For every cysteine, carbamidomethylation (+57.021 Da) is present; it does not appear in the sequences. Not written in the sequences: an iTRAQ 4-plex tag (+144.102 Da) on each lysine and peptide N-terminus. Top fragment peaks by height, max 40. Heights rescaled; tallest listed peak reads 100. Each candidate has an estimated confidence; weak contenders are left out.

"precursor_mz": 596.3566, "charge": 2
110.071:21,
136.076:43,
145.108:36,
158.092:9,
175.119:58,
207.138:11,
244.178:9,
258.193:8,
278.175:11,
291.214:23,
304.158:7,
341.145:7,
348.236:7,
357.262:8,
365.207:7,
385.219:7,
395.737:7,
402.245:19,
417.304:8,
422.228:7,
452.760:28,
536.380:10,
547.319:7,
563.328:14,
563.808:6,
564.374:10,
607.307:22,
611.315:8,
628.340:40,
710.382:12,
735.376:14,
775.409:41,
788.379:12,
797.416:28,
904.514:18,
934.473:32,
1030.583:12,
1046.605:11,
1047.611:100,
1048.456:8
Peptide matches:
* KFPENIR [almost certain]
PTMs: only the fixed ones; Molecular formula: C49[13C]6H90N14[15N]2O13; Mass error: -2.4 ppm; Share of listed intensity explained: 41%; Cleavages seen: 5 of 6; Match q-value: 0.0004; Protein match: A-kinase anchor protein 3 (Akap3, O88987); Location: 391-397; Protein's organism: Mus musculus; Measured neutral mass: 1190.699 Da
Fragment assignments: y1 at 175.119, y3 at 402.245, y5 at 628.340, y6 at 775.409, b1 at 417.304, b2 at 564.374, b4^2 at 395.737, b5 at 904.514, b5^2 at 452.760, y1-17 at 158.092, y3-17 at 385.219, y5-17 at 611.315, a2 at 536.380, internal PEN at 341.145, intact tag at 145.108

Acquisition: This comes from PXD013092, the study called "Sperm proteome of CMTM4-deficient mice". Species sampled: Mus musculus. Conditions of this sample: material: sperm; itraq mix: Cmtm4 knockout and wild type. Cleaved with trypsin. Instrument = Q Exactive.